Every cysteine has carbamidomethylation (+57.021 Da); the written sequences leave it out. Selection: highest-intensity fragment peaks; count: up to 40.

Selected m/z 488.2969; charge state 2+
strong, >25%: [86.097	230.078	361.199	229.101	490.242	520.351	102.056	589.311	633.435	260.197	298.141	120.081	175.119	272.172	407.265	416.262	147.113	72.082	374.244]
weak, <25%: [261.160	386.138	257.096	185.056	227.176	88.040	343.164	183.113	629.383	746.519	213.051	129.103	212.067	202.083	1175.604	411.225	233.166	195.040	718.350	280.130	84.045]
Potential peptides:
1) DNILLFLK - 99%
Mods: none | Matched intensity: 50% | Backbone bonds with an ion: 6 of 7 | Source protein: ubiquitinyl hydrolase 1 (SMACR_02643, A0A8S9A397) | Location: 728-735 | Species: Sordaria macrospora | Precursor neutral mass: 974.579 Da
Annotation: 147.113: y(1) | 260.197: y(2) | 407.265: y(3) | 520.351: y(4) | 633.435: y(5) | 746.519: y(6) | 230.078: b(2) | 343.164: b(3) | 129.103: y(1)-H2O | 212.067: b(2)-H2O | 213.051: b(2)-NH3 | 88.040: a(1) | 202.083: a(2) | 227.176: int IL | 233.166: int LF-CO | 261.160: int LF | 374.244: int LLF | 86.097: imm L/I | 120.081: imm F

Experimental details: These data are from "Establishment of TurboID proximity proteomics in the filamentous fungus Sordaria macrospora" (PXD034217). The sample was prepared from Sordaria macrospora. The sample: material: mycelium; medium: Sordaria Westergaard's medium with 50 nM biotin and 40 mg/L arginine; time: 4 days growth; treatment: biotin boost 10 µM, 30 min; extract: biotin affinity purification (Strep-Tactin). Peptides were generated by digestion with trypsin. Instrument | Q Exactive HF. Where isotope peaks gave a fragment's charge, it was converted to its singly charged m/z.